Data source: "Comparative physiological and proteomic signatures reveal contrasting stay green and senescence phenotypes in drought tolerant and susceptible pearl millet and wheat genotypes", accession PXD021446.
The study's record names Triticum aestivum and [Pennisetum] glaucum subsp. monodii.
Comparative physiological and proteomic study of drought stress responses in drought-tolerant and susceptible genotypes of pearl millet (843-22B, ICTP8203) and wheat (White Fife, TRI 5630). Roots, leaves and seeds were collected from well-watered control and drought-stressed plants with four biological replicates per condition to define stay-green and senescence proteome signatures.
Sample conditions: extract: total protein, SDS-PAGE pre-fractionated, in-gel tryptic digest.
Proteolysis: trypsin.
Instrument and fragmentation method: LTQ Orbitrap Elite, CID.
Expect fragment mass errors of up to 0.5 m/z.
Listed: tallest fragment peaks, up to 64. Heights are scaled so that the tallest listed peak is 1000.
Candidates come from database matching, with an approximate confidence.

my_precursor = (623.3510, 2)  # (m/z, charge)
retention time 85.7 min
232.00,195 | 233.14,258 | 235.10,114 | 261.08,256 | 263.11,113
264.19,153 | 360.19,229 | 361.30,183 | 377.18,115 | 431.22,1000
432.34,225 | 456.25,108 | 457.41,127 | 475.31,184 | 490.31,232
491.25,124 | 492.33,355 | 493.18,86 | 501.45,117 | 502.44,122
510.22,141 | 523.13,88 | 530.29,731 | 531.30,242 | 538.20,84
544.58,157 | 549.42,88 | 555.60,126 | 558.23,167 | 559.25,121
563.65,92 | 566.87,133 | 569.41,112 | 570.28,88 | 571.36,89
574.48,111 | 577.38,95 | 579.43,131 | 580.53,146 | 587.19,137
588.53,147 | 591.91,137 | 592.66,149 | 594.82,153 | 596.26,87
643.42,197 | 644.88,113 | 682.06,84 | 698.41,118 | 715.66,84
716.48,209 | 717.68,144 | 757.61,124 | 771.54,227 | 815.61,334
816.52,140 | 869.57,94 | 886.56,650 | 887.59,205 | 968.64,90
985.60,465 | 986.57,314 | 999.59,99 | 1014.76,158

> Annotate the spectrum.
431.22 is y4; 530.29 is y5; 886.56 is y8; 985.60 is y9; 815.61 is b7; 986.57 is y9 iso1; 233.14 is a2; 261.08 is b2; 531.30 is y5 iso1; 360.19 is y3 or b3; 771.54 is y7; 432.34 is y4 iso1; 716.48 is b6; 887.59 is y8 iso1; 643.42 is y6; 232.00 is y2; 475.31 is b4; 1014.76 is b9; 816.52 is b7 iso1; 457.41 is b4-H2O; 698.41 is b6-H2O; 869.57 is b8-NH3 or y8-NH3

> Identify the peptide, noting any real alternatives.
FLVDQLVAQGR
Conf.: very high
Lower-ranked matches: none found

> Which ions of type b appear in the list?
b2, b4, b6, b7 and b9.